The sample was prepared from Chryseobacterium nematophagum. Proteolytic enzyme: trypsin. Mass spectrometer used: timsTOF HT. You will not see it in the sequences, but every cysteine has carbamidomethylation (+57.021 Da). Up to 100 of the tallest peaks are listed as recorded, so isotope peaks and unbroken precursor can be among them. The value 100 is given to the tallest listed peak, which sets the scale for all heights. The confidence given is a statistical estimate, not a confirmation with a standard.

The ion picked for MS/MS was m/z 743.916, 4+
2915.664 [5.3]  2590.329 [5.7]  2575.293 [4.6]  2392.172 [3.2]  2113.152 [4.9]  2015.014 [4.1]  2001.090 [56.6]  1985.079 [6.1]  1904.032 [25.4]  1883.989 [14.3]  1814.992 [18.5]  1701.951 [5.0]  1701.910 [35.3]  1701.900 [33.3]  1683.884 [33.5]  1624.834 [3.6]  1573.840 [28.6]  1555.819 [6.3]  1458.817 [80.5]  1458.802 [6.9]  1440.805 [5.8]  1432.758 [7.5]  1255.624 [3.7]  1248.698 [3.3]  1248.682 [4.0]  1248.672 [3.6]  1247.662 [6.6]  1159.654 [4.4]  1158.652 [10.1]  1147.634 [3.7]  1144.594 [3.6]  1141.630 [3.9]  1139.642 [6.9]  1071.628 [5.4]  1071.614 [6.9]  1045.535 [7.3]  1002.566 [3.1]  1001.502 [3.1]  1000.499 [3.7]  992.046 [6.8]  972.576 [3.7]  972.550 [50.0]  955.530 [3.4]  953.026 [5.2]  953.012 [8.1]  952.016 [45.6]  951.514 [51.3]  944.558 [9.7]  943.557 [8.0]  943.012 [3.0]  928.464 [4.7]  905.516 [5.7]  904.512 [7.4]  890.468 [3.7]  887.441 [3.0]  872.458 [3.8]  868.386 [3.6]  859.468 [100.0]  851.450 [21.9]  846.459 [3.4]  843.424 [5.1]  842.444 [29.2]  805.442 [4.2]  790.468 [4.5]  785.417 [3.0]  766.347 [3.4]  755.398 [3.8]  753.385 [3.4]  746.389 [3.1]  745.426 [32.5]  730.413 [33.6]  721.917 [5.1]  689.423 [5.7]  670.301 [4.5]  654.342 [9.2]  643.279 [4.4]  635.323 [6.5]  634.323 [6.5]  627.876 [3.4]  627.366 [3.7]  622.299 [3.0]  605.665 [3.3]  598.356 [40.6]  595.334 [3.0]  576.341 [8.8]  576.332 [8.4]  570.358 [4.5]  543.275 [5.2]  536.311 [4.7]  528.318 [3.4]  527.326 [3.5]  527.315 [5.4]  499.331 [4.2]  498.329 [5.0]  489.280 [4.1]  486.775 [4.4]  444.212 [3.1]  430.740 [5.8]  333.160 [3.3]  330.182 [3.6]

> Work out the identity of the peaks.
[(859.468, "b8"), (1458.817, "y13"), (2001.090, "y18"), (951.514, "y17 2+"), (972.550, "b9"), (952.016, "y17 2+ iso1"), (598.356, "b6"), (1683.884, "y15-H2O"), (1701.900, "y15"), (842.444, "b8-NH3"), (1573.840, "y14"), (851.450, "y15 2+"), (1814.992, "y16"), (1883.989, "y17-H2O"), (1158.652, "b11"), (944.558, "a9"), (576.332, "y5"), (904.512, "y8"), (1071.614, "b10"), (992.046, "y18-H2O 2+"), (1555.819, "y14-H2O"), (1440.805, "y13-H2O"), (689.423, "y6"), (905.516, "y8 iso1"), (527.315, "b5"), (536.311, "b10 2+"), (570.358, "a6"), (790.468, "y7"), (1159.654, "b11 iso1"), (486.775, "b9 2+"), (1248.682, "y11"), (1141.630, "b11-NH3"), (627.366, "b12-H2O 2+"), (1147.634, "y10"), (528.318, "b5 iso1"), (955.530, "b9-NH3"), (605.665, "y16 3+"), (444.212, "internal-SIQD"), (943.012, "y17-NH3 2+")]

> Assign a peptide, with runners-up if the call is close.
KGDILAFNIVSIQDPLTDKNTITNTLK
Match probability: 0.99

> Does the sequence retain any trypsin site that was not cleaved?
2, after K1 and K19.

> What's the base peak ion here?
That peak, m/z 859.468, is b8: the first 8 residues (KGDILAFN), charge 1+.

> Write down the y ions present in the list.
y5, y6, y7, y8, y10, y11, y13, y14, y15, y16, y17 and y18.

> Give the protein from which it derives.
Uncharacterized protein (D1632_04950, A0A3M7LDI8), residues 133 to 159 (other genes whose proteins hold it: 1).